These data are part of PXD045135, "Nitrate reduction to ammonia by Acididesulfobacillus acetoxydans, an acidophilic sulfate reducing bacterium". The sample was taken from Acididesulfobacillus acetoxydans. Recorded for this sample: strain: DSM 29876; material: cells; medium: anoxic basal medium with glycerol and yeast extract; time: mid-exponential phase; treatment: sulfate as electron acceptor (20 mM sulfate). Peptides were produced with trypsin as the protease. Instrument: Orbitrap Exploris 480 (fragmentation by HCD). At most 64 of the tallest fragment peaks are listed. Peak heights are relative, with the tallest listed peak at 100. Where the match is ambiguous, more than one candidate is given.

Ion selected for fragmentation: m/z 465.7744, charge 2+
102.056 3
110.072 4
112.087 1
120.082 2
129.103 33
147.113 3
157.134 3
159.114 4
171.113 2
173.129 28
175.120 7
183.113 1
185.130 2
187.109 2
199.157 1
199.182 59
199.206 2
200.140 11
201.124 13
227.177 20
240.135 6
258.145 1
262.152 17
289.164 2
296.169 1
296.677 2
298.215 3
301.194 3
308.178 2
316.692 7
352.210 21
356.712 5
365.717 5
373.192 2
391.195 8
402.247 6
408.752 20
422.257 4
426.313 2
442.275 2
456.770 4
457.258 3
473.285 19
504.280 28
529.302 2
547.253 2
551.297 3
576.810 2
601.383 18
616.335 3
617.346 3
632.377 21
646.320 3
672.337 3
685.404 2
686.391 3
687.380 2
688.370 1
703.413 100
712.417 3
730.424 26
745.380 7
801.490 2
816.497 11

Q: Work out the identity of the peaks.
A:
173.129	a2
730.424	y6
473.285	y4
601.383	y5
201.124	b2
175.120	y1
402.247	y3
356.712	y6-H2O^2+
365.717	y6^2+
422.257	y7^2+
456.770	prec-H2O^2+
457.258	prec-NH3^2+
301.194	y5^2+
102.056	imm(E)
712.417	y6-H2O
289.164	y2
529.302	b5
183.113	b2-H2O
112.087	imm(R-NH3)

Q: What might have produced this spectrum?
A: SLEKALNR (confidence 99%)
Likely co-fragmented peptide: IIAKIESR, charge 2, m/z 465.30; its peaks: b2 227.177, y2 262.152, b3 298.215, y3 391.195, b4 426.313, y4 504.280, y5 632.377, y6 703.413, y7 816.497